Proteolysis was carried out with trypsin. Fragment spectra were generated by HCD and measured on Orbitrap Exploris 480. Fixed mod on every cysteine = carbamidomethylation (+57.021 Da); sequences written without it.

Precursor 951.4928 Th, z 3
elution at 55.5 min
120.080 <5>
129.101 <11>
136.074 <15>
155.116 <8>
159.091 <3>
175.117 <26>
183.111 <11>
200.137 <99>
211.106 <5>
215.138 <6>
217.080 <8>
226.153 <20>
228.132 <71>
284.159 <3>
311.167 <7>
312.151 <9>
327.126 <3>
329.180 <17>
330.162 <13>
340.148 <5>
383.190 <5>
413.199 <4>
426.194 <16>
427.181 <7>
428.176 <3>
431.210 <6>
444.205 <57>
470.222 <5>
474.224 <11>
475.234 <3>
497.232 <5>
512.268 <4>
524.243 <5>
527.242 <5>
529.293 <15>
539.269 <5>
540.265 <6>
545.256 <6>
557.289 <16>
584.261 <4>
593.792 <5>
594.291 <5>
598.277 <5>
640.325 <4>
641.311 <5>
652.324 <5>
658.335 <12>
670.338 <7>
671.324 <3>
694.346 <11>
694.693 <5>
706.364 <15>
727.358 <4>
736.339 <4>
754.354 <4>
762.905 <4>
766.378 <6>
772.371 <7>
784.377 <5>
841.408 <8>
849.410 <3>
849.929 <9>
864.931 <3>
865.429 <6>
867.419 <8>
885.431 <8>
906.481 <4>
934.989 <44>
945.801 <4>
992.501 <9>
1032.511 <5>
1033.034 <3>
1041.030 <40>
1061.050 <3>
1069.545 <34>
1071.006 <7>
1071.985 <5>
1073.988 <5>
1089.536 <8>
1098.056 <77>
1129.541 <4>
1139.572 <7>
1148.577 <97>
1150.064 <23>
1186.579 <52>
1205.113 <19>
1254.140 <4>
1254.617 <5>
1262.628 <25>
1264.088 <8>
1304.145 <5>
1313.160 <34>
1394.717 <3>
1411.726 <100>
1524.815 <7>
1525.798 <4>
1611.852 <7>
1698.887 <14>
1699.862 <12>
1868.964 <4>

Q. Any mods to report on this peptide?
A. Yes, it is modified: deamidation on N10.

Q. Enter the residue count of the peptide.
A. A total of 27 residues.

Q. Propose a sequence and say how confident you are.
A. NLTDITGGPN[Deamidated]GISSIPKPTFFGLSFDR
Confidence in the match: firm

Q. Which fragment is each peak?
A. y1 at 175.117, y4 at 524.243, y6 at 694.346, y7 at 841.408, y9 at 1089.536, y10 at 1186.579, y10(2+) at 593.792, y12 at 1411.726, y12(2+) at 706.364, y13 at 1524.815, y13(2+) at 762.905, y14 at 1611.852, y15 at 1698.887, y15(2+) at 849.929, y16(2+) at 906.481, y17 at 1868.964, y17(2+) at 934.989, y18(2+) at 992.501, y19(2+) at 1041.030, y20(2+) at 1069.545, y21(2+) at 1098.056, y22(2+) at 1148.577, y23(2+) at 1205.113, y24(2+) at 1262.628, y25(2+) at 1313.160, b2 at 228.132, b3 at 329.180, b4 at 444.205, b5 at 557.289, b6 at 658.335, b8 at 772.371, y12-NH3 at 1394.717, y19-NH3(2+) at 1032.511, y22-H2O(2+) at 1139.572, y25-H2O(2+) at 1304.145, b2-NH3 at 211.106, b3-H2O at 311.167, b3-NH3 at 312.151, b4-H2O at 426.194, b4-NH3 at 427.181, b5-NH3 at 540.265, b6-H2O at 640.325, b6-NH3 at 641.311, a2 at 200.137, a5 at 529.293, precursor-NH3(3+) at 945.801, int. LT at 215.138, int. TD at 217.080, int. PK at 226.153, int. GGPN[Deamidated] at 327.126, int. LTD at 330.162, int. PN[Deamidated]GI at 383.190, int. TDIT at 431.210, int. PN[Deamidated]GIS at 470.222, immonium F at 120.080, y10(2+)+i at 594.291

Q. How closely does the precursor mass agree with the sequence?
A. The m/z should be 951.4870 in theory, so the error is +6.1 ppm.

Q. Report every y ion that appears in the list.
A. y1, y4, y6, y7, y9, y10, y12, y13, y14, y15, y16, y17, y18, y19, y20, y21, y22, y23, y24 and y25.

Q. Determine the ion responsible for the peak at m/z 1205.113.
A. The ion y23(2+) accounts for m/z 1205.113: the last 23 residues (ITGGPNGISSIPKPTFFGLSFDR), charge 2+.

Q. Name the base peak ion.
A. mz=1411.726; ion=y12; description=the last 12 residues (PKPTFFGLSFDR), charge 1+